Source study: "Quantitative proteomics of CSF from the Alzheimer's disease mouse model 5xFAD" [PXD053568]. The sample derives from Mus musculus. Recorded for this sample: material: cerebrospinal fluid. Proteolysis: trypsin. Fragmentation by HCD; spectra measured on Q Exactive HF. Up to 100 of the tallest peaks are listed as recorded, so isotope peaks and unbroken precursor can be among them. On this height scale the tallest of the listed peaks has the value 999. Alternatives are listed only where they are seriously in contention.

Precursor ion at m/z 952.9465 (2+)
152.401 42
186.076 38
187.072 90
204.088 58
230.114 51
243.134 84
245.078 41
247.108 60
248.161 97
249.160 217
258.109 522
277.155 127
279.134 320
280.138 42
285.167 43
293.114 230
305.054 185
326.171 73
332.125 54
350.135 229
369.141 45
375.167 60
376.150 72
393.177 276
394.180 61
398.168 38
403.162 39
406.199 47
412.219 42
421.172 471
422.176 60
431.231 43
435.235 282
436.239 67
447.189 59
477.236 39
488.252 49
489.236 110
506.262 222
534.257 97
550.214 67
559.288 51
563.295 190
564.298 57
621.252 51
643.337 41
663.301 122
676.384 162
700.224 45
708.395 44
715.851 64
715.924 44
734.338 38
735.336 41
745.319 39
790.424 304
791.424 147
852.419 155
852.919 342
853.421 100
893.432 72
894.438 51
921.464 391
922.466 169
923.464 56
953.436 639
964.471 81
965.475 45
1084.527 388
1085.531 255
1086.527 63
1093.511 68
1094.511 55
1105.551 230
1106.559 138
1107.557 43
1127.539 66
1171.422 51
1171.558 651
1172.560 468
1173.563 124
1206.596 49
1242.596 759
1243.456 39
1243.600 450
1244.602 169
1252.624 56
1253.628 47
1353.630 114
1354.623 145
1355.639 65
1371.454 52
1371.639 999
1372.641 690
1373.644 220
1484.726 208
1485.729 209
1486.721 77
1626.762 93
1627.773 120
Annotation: 279.134 y2, 435.235 y3, 563.295 y4, 676.384 y5, 790.424 y6, 921.464 y7, 1084.527 y8, 1171.558 y9, 1242.596 y10, 1371.639 y11, 1484.726 y12, 258.109 b3, 421.172 b4, 534.257 b5, 663.301 b6, 734.338 b7, 1626.762 b14, 1353.630 y11-H2O, 1354.623 y11-NH3, 403.162 b4-H2O, 230.114 a3, 393.177 a4, 506.262 a5, 187.072 GE internal, 243.134 IE internal, 249.160 YI-CO internal, 277.155 YI internal, 285.167 QR internal, 293.114 EY internal, 332.125 GEY-H2O internal, 350.135 GEY internal, 406.199 EYI internal, 477.236 YIEA internal, 280.138 y2 M+1, 394.180 a4 M+1, 422.176 b4 M+1, 436.239 y3 M+1, 564.298 y4 M+1, 791.424 y6 M+1, 922.466 y7 M+1, 923.464 y7 M+2, 1085.531 y8 M+1, 1086.527 y8 M+2, 1172.560 y9 M+1, 1173.563 y9 M+2, 1243.600 y10 M+1, 1244.602 y10 M+2, 1372.641 y11 M+1, 1373.644 y11 M+2, 1485.729 y12 M+1, 1486.721 y12 M+2, 1627.773 b14 M+1
ID: AGEYIEASYMNLQRPY, probability 0.99
Modifications: none
Elemental formula: C85H125N21O27S
Theoretical neutral mass: 1903.8774 Da
Error: +0.5 ppm
Share of listed intensity explained: 74%
Termini: one end was not made by the enzyme
Order taken from the database: A1-E3, P15-Y16